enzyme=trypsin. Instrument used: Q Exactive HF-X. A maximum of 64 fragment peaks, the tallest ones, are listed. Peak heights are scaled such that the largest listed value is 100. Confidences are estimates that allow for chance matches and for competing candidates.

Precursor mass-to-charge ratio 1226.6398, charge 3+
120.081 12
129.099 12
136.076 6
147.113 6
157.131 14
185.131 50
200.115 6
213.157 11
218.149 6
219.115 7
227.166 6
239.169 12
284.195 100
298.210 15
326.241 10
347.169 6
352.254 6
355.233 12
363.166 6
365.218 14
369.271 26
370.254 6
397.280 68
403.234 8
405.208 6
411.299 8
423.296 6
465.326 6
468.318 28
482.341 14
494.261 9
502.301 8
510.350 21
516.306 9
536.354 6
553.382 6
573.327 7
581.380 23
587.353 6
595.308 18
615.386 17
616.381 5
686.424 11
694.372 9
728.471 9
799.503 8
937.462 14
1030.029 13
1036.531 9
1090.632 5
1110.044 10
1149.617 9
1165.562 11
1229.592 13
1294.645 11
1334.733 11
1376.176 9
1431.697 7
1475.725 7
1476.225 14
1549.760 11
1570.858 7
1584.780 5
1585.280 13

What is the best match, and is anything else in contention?
ALVLIAFAQYLQQC[+57.0215]PFEDHVK[+57.0215]LVNEVTEFAK
Estimated probability: 0.90
Competing matches: none found

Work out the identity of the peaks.
120.081 imm F, 136.076 imm Y, 147.113 y1, 157.131 a2, 185.131 b2, 218.149 y2, 219.115 internal AF, 284.195 b3, 298.210 internal LIA, 326.241 internal LVL, 347.169 internal FAQ, 363.166 internal AQY, 365.218 y3, 397.280 b4, 403.234 internal IAFA, 494.261 y4, 595.308 y5, 694.372 y6, 728.471 b7, 799.503 b8, 937.462 y8, 1030.029 y17^2+, 1036.531 y9, 1090.632 b10, 1110.044 y18^2+, 1149.617 y10, 1165.562 y19-NH3^2+, 1229.592 y20-NH3^2+, 1294.645 y21^2+, 1334.733 y11, 1376.176 y22^2+, 1431.697 y23-NH3^2+, 1475.725 y24^2+, 1476.225 y24^2+ M+1, 1570.858 y13, 1584.780 y26^2+, 1585.280 y26^2+ M+1

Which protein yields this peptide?
Albumin (ALB, P02768, Homo sapiens), residues 45 to 75.